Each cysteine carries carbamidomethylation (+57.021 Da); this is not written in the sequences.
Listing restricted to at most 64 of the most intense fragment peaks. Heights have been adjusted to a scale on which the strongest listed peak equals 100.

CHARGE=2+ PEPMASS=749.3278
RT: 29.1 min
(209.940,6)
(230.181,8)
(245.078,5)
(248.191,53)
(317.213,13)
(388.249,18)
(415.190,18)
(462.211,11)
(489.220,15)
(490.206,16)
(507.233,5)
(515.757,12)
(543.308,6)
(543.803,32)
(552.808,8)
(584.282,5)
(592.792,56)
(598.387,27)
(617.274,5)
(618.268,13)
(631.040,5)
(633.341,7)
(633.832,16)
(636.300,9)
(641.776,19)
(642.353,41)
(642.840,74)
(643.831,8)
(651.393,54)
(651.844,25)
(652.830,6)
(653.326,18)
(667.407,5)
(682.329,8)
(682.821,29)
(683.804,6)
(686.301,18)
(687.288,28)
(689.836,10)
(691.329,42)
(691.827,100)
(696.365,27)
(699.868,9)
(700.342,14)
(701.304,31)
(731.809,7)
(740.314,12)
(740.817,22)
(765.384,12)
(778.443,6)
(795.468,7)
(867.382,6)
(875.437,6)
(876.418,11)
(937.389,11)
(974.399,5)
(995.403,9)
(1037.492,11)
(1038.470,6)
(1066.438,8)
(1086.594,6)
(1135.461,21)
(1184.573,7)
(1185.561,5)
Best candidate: QSPGHQS[Phospho]PLAS[Phospho]PK[Label:2H(4)]
ID confidence: 99%
Next best: none close
Modifications: phosphorylation on S7, phosphorylation on S11 and a SILAC label on K13; Formula: C57H90[2H]4N18O25P2; Error: +3.1 ppm; Explained intensity: 34%; Bonds covered: 5 of 12; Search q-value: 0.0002; Source protein: Zinc finger protein 687 (ZNF687, Q8N1G0); Residues: 265-277; Neutral mass: 1496.641 Da
Assigned peaks: {"y2-H2O": 230.181, "y2": 248.191, "y3-H3PO4": 317.213, "y4-H3PO4": 388.249, "y3": 415.190, "b5-H2O": 489.220, "b5-NH3": 490.206, "b5": 507.233, "y9-H3PO4^2": 515.757, "y11-H3PO4^2": 592.792, "y6-H3PO4": 598.387, "b6-NH3": 618.268, "y11^2": 641.776, "y6": 696.365, "precursor-H3PO4^2": 700.342, "precursor-NH3^2": 740.817, "y7-H3PO4": 765.384, "y8-NH3": 974.399, "b9-NH3": 995.403, "b10-NH3": 1066.438, "y11-H3PO4": 1184.573}

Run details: The sample material stems from Homo sapiens. Sample details: strain: Jurkat (CD22BBz CAR clone) co-incubated with NALM6; material: cells; time: 15 min co-incubation; extract: phosphopeptides (TiO2 and Fe-NTA enrichment); fraction: high pH fraction 11. The proteins underwent trypsin digestion. Recorded with HCD fragmentation (instrument: Q Exactive HF-X).